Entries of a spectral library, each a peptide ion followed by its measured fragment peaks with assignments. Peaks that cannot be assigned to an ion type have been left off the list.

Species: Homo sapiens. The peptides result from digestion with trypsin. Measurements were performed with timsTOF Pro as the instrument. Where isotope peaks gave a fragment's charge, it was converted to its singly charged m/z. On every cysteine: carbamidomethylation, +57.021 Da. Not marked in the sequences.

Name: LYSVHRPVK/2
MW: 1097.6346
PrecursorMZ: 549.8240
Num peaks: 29
249.158 8 a2
277.152 4 b2
294.166 2 int(HR)
343.232 7 y3
346.176 7 b3-H2O
364.185 3 b3
368.230 3 y6++
402.746 1 y7-H2O++
445.245 2 b4-H2O
480.267 3 int(SVHR)
482.314 3 y4-NH3
484.278 1 y8-H2O++
484.777 3 y8-NH3++
490.285 2 int(VHRP)
499.334 16 y4
572.321 3 a5
600.314 3 b5
619.369 1 y5-NH3
636.393 55 y5
735.461 22 y6
756.416 6 b6
804.485 3 y7-H2O
805.469 11 y7-NH3
822.495 93 y7
924.535 1 a8
952.542 1 b8
967.552 3 y8-H2O
985.557 44 y8
1098.644 100 precursor
Certainty: 0.99

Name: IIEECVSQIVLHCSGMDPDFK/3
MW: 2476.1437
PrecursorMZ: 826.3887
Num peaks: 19
294.178 2 y2
356.216 11 b3
485.252 5 b4
506.259 21 y4
518.188 2 int(EECV)
621.289 3 y5
645.288 4 b5
744.355 3 b6
896.384 3 y8
1061.484 8 y18++
1193.470 4 y10
1405.632 10 y12
1518.711 3 y13
1733.805 28 y15
1832.880 8 y16
1992.907 19 y17
2250.993 100 y19
2364.069 6 y20
2477.159 58 precursor
Certainty: 0.99

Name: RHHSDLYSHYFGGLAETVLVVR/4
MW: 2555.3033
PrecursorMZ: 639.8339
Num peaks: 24
293.202 4 y5++
373.260 7 y3
415.219 2 int(LAET)
455.217 5 b7++
469.313 4 y4-NH3
486.338 100 y4
491.802 7 y9-NH3++
557.594 12 b14+++
568.379 3 y5-NH3
585.407 22 y5
624.300 14 b16+++
633.275 6 b5
686.456 44 y6
797.482 9 y7-H2O
868.517 8 y8-H2O
886.552 5 y8
996.451 8 b8
1500.685 8 b12
1557.705 57 b13
1670.778 36 b14
1741.829 47 b15
1870.881 46 b16
1953.918 30 b17-H2O
1971.923 13 b17
Certainty: 0.99